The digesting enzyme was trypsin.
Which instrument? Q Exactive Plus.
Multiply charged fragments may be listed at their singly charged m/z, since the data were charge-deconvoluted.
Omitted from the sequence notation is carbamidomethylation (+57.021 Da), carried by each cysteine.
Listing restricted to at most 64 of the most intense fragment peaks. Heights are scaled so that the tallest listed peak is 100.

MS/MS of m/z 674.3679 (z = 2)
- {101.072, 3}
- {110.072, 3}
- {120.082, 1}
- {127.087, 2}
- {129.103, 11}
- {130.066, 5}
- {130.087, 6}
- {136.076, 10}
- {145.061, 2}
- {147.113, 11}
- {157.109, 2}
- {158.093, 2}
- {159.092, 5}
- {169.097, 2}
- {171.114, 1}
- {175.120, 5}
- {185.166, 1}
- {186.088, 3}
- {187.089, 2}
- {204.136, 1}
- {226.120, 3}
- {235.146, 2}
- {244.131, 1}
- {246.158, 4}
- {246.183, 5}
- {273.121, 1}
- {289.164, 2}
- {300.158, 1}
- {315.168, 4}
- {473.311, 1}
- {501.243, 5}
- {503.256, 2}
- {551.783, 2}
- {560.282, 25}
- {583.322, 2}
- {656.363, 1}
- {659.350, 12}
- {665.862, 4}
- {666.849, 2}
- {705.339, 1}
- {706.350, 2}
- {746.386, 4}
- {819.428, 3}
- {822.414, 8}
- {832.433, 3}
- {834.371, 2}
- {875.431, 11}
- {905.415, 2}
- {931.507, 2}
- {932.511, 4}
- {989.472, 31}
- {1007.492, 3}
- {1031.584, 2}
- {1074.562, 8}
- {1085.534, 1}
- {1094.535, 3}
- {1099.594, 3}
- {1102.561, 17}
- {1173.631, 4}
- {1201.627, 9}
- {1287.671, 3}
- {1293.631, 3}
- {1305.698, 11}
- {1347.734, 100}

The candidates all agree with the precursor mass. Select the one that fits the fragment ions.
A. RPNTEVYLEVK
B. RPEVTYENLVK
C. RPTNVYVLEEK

Option: B; peptide: RPEVTYENLVK. Count of matched b and y ions: 5 for A, 10 for B and 2 for C.

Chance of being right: 99%
Explained peaks: {"129.103": "y1-H2O", "130.087": "y1-NH3", "136.076": "Imm-Y", "147.113": "y1", "246.183": "y2", "473.311": "y4", "551.783": "b9++", "583.322": "b5", "665.862": "prec-NH3++", "746.386": "b6", "875.431": "b7", "989.472": "b8", "1074.562": "a9", "1085.534": "b9-NH3", "1102.561": "b9", "1173.631": "y10-H2O", "1201.627": "b10", "1347.734": "prec"}